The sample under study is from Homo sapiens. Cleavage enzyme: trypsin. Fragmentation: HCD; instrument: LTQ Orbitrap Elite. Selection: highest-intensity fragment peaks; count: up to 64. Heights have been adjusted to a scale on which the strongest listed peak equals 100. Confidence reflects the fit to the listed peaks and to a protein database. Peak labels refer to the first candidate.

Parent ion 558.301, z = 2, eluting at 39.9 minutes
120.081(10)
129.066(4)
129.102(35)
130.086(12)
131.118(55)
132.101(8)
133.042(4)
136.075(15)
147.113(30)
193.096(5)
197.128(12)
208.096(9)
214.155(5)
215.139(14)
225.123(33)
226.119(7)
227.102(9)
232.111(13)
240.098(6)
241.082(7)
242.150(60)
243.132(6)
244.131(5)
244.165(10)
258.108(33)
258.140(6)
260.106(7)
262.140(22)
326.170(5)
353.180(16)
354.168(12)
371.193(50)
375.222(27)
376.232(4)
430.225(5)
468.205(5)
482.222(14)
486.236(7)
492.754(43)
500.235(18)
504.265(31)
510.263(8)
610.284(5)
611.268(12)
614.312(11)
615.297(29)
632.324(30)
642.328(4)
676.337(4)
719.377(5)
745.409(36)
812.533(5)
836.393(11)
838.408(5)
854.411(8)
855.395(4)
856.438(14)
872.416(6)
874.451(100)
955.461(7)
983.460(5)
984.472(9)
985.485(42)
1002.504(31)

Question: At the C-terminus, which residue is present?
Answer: K, that is, lysine.

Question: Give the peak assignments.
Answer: {"y1 +K": 147.113, "y2 +D": 262.140, "y3 +L": 375.222, "y4 +E": 504.265, "y5 +Q": 632.324, "y6 +I": 745.409, "y7 +E": 874.451, "y8 +Q": 1002.504, "b2 +IQ": 242.150, "b3 +E": 371.193, "y1-H2O": 129.102, "y1-NH3": 130.086, "y2-H2O": 244.131, "y5-H2O": 614.312, "y5-NH3": 615.297, "y7-H2O": 856.438, "y8-NH3": 985.485, "y8-H2O²⁺": 492.754, "b2-NH3": 225.123, "b3-H2O": 353.180, "b3-NH3": 354.168, "a2": 214.155, "int(EI-CO)": 215.139, "int(QE-H2O)": 240.098, "int(EI)": 243.132, "int(QE)": 258.108, "int(EIQE)": 500.235}

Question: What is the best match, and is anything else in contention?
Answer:
* IQEIQELDK 0.99

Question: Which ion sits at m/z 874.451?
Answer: The peak at m/z 874.451 is y7: the last 7 residues (EIQELDK), charge 1+.

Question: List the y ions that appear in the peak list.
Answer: y1, y2, y3, y4, y5, y6, y7 and y8.